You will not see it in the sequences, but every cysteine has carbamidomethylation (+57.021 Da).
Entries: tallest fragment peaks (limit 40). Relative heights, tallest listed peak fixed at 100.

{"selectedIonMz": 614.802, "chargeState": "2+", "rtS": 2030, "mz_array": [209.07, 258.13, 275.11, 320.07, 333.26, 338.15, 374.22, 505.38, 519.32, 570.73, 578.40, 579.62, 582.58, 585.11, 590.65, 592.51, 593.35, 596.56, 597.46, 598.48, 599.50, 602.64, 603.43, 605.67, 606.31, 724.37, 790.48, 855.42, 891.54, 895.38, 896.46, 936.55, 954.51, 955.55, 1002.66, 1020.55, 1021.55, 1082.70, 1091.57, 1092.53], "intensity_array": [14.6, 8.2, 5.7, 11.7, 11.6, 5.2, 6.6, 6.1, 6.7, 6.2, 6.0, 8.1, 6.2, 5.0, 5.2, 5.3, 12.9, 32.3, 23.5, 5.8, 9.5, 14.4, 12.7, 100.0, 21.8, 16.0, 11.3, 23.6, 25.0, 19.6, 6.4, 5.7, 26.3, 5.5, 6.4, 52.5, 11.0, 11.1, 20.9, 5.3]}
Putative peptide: HAETGDIMVQK
Confidence in the match: 99%
Mods: none
Chemical formula: C51H85N15O18S
Backbone bonds with an ion: 7 of 10
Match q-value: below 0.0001
Source protein: UDP-glucose 4-epimerase (capE, A0A0H3K6B9)
Protein's organism: Staphylococcus aureus
Precursor neutral mass: 1227.589 Da
Residues the ladder does not order: G5-I7, Q10-K11
Fragment assignments: b2 209.07 | y2-NH3 258.13 | y2 275.11 | b3-H2O 320.07 | b3 338.15 | y3 374.22 | y4 505.38 | b6-H2O 593.35 | precursor-H2O^2 605.67 | b7 724.37 | y7 790.48 | b8 855.42 | y8 891.54 | b9-H2O 936.55 | b9 954.51 | b9 M+1 955.55 | y9-H2O 1002.66 | y9 1020.55 | y9 M+1 1021.55 | y10 1091.57 | y10 M+1 1092.53

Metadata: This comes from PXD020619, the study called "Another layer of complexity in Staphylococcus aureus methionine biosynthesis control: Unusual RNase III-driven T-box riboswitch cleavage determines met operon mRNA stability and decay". Source organism: Staphylococcus aureus subsp. aureus str. Newman. Cleavage enzyme: trypsin. Which fragmentation method? CID. Fragment masses are of low resolution, good to about 0.5 m/z.